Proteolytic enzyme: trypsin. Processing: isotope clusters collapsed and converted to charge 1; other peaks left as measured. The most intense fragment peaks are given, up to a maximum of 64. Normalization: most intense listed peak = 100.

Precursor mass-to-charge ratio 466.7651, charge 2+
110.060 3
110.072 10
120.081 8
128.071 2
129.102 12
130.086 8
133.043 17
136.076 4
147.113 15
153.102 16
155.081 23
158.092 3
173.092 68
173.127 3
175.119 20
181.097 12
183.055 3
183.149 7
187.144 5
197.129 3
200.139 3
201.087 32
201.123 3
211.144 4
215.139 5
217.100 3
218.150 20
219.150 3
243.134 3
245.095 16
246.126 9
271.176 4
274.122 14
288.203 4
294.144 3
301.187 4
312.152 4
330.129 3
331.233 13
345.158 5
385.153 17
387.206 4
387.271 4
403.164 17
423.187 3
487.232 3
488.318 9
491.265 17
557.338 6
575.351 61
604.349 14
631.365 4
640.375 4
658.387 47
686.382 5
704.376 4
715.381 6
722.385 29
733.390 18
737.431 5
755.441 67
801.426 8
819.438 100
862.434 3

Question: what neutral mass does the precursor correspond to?
931.516 Da, found by subtracting 1.00728 from the m/z and multiplying the difference by 2.

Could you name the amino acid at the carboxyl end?
Arginine (R).

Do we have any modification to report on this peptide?
Yes, specifically oxidation on M3.

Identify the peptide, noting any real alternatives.
1) IPM[+15.9949]STVLR (99%)

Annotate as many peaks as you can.
158.092  y(1)-NH3
175.119  y(1)
183.149  a(2)
211.144  b(2)
271.176  y(2)-NH3
288.203  y(2)
387.271  y(3)
488.318  y(4)
557.338  y(5)-H2O
575.351  y(5)
658.387  y(6)-CH4SO
704.376  y(6)-H2O
722.385  y(6)
755.441  y(7)-CH4SO
801.426  y(7)-H2O
819.438  y(7)

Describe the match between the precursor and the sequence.
The error is -0.5 ppm relative to the theoretical m/z of 466.7653.

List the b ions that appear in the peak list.
b2.